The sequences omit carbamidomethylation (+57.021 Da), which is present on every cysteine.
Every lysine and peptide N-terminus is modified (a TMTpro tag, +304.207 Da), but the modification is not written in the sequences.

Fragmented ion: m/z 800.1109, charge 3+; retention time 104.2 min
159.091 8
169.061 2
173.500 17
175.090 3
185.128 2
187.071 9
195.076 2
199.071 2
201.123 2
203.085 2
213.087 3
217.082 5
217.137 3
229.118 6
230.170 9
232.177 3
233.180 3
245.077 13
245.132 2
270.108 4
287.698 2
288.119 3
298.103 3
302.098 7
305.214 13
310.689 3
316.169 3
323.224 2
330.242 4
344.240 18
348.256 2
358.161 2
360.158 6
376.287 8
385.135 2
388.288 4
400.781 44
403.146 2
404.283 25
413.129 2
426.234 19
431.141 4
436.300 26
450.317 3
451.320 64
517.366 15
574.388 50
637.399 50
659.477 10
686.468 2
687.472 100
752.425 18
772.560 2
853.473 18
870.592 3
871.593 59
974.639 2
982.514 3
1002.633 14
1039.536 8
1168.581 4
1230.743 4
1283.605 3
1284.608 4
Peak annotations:
y1 +K 451.320
y2 +W 637.399
y3 +D 752.425
y4 +T 853.473
y5 +E 982.514
y6 +G 1039.536
y7 +E 1168.581
y8 +D 1283.605
b1 +V 404.283
b2 +L 517.366
b3 +G 574.388
b4 +I 687.472
b6 +LA 871.593
b7 +M 1002.633
b9 +ID 1230.743
y2-NH3++ 310.689
a1 376.287
a4 659.477
a7 974.639
EG-H2O internal 169.061
AM-CO internal 175.090
LA internal 185.128
EG internal 187.071
TD-H2O internal 199.071
ID-CO internal 201.123
AM internal 203.085
TD internal 217.082
MI-CO internal 217.137
ID internal 229.118
DE internal 245.077
MI internal 245.132
GET-H2O internal 270.108
GET internal 288.119
DEG internal 302.098
LAM internal 316.169
IDE internal 358.161
MID internal 360.158
GETD internal 403.146
DEGE internal 431.141
imm W 159.091
intact tag 305.214
y8 isotope 1284.608
Proposed sequence: VLGILAMIDEGETDWK
P(correct): 99%
Modified residues: only the fixed ones
Formula: C96[13C]14H178N20[15N]4O32S
Calculated mass: 2397.3111 Da
Bonds covered: 14 of 15
Observed mass: 2397.311 Da
Order not shown by the fragments: L5-A6

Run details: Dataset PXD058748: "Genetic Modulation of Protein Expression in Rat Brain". The material is from Rattus norvegicus. Experimental condition: material: whole brain. Enzyme: trypsin. Instrument: Orbitrap Fusion, HCD.